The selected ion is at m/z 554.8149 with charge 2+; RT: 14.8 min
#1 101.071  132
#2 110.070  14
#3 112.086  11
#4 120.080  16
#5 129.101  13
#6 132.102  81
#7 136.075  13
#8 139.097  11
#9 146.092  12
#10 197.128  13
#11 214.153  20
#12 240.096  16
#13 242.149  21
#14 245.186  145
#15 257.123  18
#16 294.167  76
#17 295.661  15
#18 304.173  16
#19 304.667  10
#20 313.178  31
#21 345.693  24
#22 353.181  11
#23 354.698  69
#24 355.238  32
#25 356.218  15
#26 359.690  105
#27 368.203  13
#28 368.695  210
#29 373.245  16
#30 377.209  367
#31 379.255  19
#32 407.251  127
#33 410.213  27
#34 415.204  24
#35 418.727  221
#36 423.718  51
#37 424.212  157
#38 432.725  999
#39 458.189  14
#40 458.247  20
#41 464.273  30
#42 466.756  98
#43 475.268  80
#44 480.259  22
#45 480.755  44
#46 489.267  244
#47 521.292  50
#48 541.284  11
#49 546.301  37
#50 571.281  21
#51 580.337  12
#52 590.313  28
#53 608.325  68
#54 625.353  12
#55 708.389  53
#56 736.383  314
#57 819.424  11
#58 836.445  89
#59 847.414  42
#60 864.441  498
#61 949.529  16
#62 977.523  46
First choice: RHLGGSQQLL, very high
Chemical formula: C47H81N17O14
Calculated mass: 1107.6149 Da
Matched intensity: 76%
Bond coverage: 8 of 9
Taxon: Homo sapiens
Specificity: one end was not made by the enzyme
Fragment matches:
immonium Q	101.071
immonium H	110.070
immonium R-NH3	112.086
y1	132.102
int(QL-CO)	214.153
int(QL)	242.149
y2	245.186
int(QQ)	257.123
b2	294.167
b6-H2O++	295.661
b6++	304.667
y3-NH3	356.218
b7-H2O++	359.690
b7++	368.695
y3	373.245
a3	379.255
b3	407.251
b8-H2O++	423.718
b8-NH3++	424.212
b8++	432.725
b4	464.273
b9-H2O++	480.259
b9-NH3++	480.755
b9++	489.267
b5	521.292
precursor-NH3++	546.301
b6-H2O	590.313
b6	608.325
a7	708.389
b7	736.383
a8	836.445
b8-NH3	847.414
b8	864.441
a9	949.529
b9	977.523

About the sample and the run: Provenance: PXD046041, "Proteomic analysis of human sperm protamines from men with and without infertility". Sample from Homo sapiens. The sample: material: sperm; extract: acid-extracted protamines, gel bands of protamine 1 and 2. The enzyme used for digestion was chymotrypsin. What were the spectra measured on? Orbitrap Fusion Lumos.